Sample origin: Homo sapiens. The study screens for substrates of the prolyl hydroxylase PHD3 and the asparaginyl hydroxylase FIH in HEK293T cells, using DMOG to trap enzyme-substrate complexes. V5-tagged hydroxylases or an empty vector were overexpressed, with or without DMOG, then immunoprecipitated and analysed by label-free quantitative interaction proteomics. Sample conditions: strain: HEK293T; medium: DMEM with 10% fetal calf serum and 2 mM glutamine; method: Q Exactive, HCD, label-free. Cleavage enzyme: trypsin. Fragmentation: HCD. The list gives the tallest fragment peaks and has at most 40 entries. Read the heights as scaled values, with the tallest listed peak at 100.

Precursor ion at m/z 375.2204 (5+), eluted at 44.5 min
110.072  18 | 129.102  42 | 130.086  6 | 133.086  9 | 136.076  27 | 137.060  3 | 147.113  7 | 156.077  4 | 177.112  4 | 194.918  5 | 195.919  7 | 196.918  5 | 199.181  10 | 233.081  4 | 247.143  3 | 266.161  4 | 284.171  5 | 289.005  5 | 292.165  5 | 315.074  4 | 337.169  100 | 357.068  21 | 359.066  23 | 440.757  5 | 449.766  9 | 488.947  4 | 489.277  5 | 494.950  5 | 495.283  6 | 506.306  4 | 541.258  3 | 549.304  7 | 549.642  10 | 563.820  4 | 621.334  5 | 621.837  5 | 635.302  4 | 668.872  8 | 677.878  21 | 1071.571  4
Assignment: ILYKLDDLVRPYVHK
Assignment confidence: firm, 99%
Next best: n/a
Modified residues: none | Formula: C89H142N22O22 | Error: -0.7 ppm | Bond coverage: 9 of 14 | Measured neutral mass: 1871.066 Da
Ion assignments: y1 (147.113) | y2 (284.171) | y7++ (449.766) | y8++ (506.306) | y9++ (563.820) | y10++ (621.334) | y11++ (677.878) | y12+++ (494.950) | y13+++ (549.304) | y1-H2O (129.102) | y1-NH3 (130.086) | y2-H2O (266.161) | y11-H2O++ (668.872) | a2 (199.181) | imm(H) (110.072) | imm(Y) (136.076) | y12+++ isotope (495.283) | y13+++ isotope (549.642) | y10++ isotope (621.837)